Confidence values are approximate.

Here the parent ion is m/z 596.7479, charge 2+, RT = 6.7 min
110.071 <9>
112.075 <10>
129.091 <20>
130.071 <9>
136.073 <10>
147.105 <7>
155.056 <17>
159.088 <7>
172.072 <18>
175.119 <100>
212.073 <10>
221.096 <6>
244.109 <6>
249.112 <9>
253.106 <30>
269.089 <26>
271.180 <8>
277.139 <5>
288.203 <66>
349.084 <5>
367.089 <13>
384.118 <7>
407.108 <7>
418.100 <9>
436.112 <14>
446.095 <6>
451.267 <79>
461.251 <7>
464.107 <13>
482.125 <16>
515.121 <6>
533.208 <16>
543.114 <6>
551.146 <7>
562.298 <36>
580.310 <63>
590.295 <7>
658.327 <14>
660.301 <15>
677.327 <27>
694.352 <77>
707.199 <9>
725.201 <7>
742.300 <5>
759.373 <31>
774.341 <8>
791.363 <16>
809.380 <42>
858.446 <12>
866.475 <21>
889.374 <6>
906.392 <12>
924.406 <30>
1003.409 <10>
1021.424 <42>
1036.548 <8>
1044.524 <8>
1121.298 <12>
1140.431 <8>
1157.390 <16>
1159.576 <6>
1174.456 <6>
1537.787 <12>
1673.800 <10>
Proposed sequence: GNN[-17.0265]DDNEYLR 90%
PTMs: ammonia loss on N3; Theoretical neutral mass: 1191.4792 Da; Explained intensity: 59%; Neutral mass: 1191.481 Da; Residues whose order the peaks leave open: G1-N2
Assignments:
110.071 <9> (?)
112.075 <10> (?)
129.091 <20> (?)
130.071 <9> (?)
136.073 <10> (immonium Y)
147.105 <7> (?)
155.056 <17> (?)
159.088 <7> (?)
172.072 <18> (b2)
175.119 <100> (y1)
212.073 <10> (?)
221.096 <6> (?)
244.109 <6> (?)
249.112 <9> (?)
253.106 <30> (?)
269.089 <26> (b3)
271.180 <8> (y2-NH3)
277.139 <5> (?)
288.203 <66> (y2)
349.084 <5> (?)
367.089 <13> (b4-NH3)
384.118 <7> (b4)
407.108 <7> (?)
418.100 <9> (?)
436.112 <14> (?)
446.095 <6> (?)
451.267 <79> (y3)
461.251 <7> (?)
464.107 <13> (?)
482.125 <16> (?)
515.121 <6> (?)
533.208 <16> (?)
543.114 <6> (?)
551.146 <7> (?)
562.298 <36> (y4-H2O)
580.310 <63> (y4)
590.295 <7> (?)
658.327 <14> (?)
660.301 <15> (?)
677.327 <27> (y5-NH3)
694.352 <77> (y5)
707.199 <9> (?)
725.201 <7> (b7-NH3)
742.300 <5> (?)
759.373 <31> (?)
774.341 <8> (?)
791.363 <16> (y6-H2O)
809.380 <42> (y6)
858.446 <12> (?)
866.475 <21> (?)
889.374 <6> (?)
906.392 <12> (y7-H2O)
924.406 <30> (y7)
1003.409 <10> (y8-H2O)
1021.424 <42> (y8)
1036.548 <8> (?)
1044.524 <8> (?)
1121.298 <12> (?)
1140.431 <8> (?)
1157.390 <16> (?)
1159.576 <6> (?)
1174.456 <6> (?)
1537.787 <12> (?)
1673.800 <10> (?)

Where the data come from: The peptides come from proteins digested with trypsin.